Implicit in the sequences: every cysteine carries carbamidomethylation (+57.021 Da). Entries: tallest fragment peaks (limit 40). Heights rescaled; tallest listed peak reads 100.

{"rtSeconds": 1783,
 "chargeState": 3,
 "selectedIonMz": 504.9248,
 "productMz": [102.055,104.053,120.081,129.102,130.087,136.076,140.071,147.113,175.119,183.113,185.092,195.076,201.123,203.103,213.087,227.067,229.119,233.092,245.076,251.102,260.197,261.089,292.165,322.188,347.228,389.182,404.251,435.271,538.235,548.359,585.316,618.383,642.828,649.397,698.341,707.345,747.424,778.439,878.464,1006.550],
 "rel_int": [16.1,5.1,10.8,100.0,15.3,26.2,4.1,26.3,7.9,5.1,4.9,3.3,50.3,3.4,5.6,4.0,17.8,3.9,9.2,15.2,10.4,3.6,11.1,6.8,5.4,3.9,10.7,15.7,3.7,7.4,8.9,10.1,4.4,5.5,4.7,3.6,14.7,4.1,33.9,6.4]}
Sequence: VEDYKMELTGSLK (99%)
PTMs: none
Precursor error: -1.0 ppm
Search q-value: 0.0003
Protein match: Apolipoprotein B-100 (LOC106571178, A0A1S3M854)
Location: 1797-1809
Taxon: Salmo salar
Residues the ladder does not order: Y4-K5, L8-T9
Marked peaks: 102.055 = imm E, 104.053 = imm M, 129.102 = y1-H2O, 130.087 = y1-NH3, 136.076 = imm Y, 147.113 = y1, 201.123 = a2, 227.067 = internal ED-H2O, 229.119 = b2, 245.076 = internal ED, 260.197 = y2, 261.089 = internal ME, 292.165 = internal YK, 347.228 = y3, 404.251 = y4, 538.235 = internal DYKM, 585.316 = y10++, 618.383 = y6, 642.828 = y11++, 698.341 = y12-H2O++, 707.345 = y12++, 747.424 = y7, 878.464 = y8

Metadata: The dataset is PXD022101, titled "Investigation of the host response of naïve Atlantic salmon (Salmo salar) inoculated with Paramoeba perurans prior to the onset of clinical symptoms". Organism: Salmo salar. Sample conditions: material: blood serum. Peptides were produced with trypsin as the protease. Fragmentation by HCD; spectra measured on Q Exactive.